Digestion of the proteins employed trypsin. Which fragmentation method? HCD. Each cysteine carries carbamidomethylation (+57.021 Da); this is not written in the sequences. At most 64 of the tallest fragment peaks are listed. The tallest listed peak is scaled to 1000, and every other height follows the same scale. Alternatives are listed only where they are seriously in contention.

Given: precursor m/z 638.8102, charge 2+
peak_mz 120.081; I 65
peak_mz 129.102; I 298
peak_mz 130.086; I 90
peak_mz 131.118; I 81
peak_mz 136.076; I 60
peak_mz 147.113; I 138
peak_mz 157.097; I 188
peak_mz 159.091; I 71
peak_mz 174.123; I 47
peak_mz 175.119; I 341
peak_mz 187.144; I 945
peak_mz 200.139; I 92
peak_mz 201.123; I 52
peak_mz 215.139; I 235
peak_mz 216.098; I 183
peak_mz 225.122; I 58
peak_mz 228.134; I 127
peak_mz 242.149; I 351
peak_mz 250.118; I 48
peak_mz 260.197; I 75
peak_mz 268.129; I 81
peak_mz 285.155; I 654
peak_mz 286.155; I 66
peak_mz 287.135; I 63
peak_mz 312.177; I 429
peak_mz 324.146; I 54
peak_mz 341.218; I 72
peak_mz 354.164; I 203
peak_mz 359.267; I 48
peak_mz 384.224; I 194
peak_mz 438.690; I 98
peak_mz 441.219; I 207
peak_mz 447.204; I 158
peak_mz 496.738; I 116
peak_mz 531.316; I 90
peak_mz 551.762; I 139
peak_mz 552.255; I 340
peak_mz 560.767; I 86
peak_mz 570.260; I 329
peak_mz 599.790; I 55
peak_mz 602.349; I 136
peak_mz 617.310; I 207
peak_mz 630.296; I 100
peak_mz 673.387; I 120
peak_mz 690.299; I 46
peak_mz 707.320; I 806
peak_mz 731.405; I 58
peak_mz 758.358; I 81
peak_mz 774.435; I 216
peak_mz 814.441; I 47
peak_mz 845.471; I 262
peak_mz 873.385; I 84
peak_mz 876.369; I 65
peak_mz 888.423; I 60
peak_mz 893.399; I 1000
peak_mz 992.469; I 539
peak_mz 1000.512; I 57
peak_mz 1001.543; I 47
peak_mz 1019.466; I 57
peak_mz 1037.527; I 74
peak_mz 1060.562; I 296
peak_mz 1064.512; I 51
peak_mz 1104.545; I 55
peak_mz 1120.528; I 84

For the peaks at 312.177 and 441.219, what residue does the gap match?
Observed difference: 129.042. Matching residue: glutamate (E). Residue mass: 129.043.

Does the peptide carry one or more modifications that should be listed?
Yes. Present: carbamylation on the N-terminus.

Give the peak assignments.
- a1+, 129.102
- b1+, 157.097
- imm. W, 159.091
- y1+, 175.119
- internal QV-CO, 200.139
- internal QV, 228.134
- b2-NH3+, 268.129
- b2+, 285.155
- internal VW, 286.155
- y2+, 312.177
- internal WH, 324.146
- y5++, 354.164
- b3+, 384.224
- y6-NH3++, 438.690
- y3+, 441.219
- y6++, 447.204
- y7++, 496.738
- b8++, 551.762
- y4-H2O+, 552.255
- y8++, 560.767
- y4+, 570.260
- precursor-NH3++, 630.296
- y5-NH3+, 690.299
- y5+, 707.320
- y6-NH3+, 876.369
- y6+, 893.399
- y7+, 992.469
- y8+, 1120.528

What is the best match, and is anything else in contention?
(+43.01)-IQVWHEEHR
Est. probability: 0.99

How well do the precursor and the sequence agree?
The error is -3.9 ppm relative to the theoretical m/z of 638.8127.

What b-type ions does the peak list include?
b1, b2, b3 and b8.

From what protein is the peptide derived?
Moesin (MSN, P26038), residues 172 to 180.